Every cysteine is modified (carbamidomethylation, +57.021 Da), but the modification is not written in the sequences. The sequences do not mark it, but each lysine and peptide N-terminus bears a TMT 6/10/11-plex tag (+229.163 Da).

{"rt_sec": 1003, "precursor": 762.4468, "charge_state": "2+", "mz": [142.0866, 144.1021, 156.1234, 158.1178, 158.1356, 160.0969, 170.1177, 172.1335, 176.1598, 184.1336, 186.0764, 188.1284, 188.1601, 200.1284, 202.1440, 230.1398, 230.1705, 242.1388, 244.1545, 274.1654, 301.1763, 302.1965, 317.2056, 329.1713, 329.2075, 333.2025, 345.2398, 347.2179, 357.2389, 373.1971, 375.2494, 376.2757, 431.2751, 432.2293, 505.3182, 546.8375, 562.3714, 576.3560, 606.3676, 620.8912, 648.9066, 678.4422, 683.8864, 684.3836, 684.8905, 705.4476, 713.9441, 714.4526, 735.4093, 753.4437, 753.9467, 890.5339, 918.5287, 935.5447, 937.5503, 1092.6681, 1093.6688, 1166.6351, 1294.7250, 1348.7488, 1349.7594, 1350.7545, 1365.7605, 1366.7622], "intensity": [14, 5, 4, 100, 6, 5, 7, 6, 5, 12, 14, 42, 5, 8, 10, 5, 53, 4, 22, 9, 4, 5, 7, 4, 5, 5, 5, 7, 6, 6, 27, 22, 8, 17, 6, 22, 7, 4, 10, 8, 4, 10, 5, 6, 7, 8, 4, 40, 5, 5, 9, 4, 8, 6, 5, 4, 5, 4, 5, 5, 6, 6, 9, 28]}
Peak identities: 376.28 -> y1 +K, 505.32 -> y2 +E, 606.37 -> y3 +T, 735.41 -> y4 +E, 1092.67 -> y5 +K, 546.84 -> y5(2+), 317.21 -> b1 +S, 432.23 -> b2 +D, 918.53 -> b4 +KE, 890.53 -> a4, 753.44 -> prec-H2O(2+), 230.17 -> cleaved tag, 753.95 -> prec-H2O(2+)+i
Sequences that fit: {"SDKETEK": "99%"}
PTMs: only the fixed ones | Precursor error: -1.4 ppm | Matched intensity: 24% | Bonds covered: 6 of 6 | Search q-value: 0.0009 | From protein: Cytoskeleton-associated protein 5 (Ckap5, A2AGT5) | Order not fixed by the main ion series: none

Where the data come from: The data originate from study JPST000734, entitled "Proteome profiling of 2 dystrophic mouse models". The sample was taken from Mus musculus. Sample conditions: strain: C57BL/6 background; material: tibialis anterior muscle; health: mixed: healthy and Duchenne muscular dystrophy models; time: 16 weeks of age; multiplexed genotypes: wild type, mdx, mdx52 (3 mice each); fraction: IEF fraction 65. Proteins were cut into peptides with trypsin. Data were collected with HCD fragmentation on Q Exactive.